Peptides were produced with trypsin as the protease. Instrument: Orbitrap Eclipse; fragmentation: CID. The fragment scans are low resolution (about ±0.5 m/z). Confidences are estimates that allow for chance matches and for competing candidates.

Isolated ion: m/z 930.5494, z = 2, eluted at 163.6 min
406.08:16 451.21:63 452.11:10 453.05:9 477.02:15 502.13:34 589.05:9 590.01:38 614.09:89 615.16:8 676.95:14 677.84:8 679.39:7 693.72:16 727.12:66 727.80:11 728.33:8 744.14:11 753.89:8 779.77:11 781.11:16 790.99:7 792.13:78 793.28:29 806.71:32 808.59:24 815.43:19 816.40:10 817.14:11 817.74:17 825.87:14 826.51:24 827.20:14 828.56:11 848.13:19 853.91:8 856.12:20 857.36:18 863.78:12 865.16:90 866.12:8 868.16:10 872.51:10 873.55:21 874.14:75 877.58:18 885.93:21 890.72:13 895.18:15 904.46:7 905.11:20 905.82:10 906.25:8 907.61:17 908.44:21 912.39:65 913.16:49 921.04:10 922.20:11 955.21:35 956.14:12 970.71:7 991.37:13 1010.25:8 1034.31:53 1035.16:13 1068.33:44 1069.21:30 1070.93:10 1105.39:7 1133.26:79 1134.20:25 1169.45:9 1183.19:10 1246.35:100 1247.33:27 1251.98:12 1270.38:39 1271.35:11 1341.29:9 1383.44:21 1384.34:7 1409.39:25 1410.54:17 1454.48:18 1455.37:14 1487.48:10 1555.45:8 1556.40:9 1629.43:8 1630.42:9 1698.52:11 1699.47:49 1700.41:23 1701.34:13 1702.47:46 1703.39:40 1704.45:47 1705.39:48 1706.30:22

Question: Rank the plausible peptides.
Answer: [TMTpro]-TALSDIEVIYK[TMTpro]
Confidence in the match: 0.99
Could also be: none close

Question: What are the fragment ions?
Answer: 451.21 = y1+, 614.09 = y2+, 727.12 = y3+, 955.21 = y5+, 1068.33 = y6+, 1183.19 = y7+, 1270.38 = y8+, 1383.44 = y9+, 1454.48 = y10+, 727.80 = y10++, 406.08 = b1+, 477.02 = b2+, 590.01 = b3+, 676.95 = b4+, 792.13 = b5+, 905.11 = b6+, 1034.31 = b7+, 1133.26 = b8+, 1246.35 = b9+, 1409.39 = b10+, 1105.39 = a8+, 452.11 = y1+ isotope, 615.16 = y2+ isotope, 677.84 = b4+ isotope, 793.28 = b5+ isotope, 956.14 = y5+ isotope, 1035.16 = b7+ isotope, 1069.21 = y6+ isotope, 1134.20 = b8+ isotope, 1247.33 = b9+ isotope, 1271.35 = y8+ isotope, 1384.34 = y9+ isotope, 1410.54 = b10+ isotope, 1455.37 = y10+ isotope

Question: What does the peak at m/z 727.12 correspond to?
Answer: m/z 727.12 = y3+; the last 3 residues (IYK), charge 1+.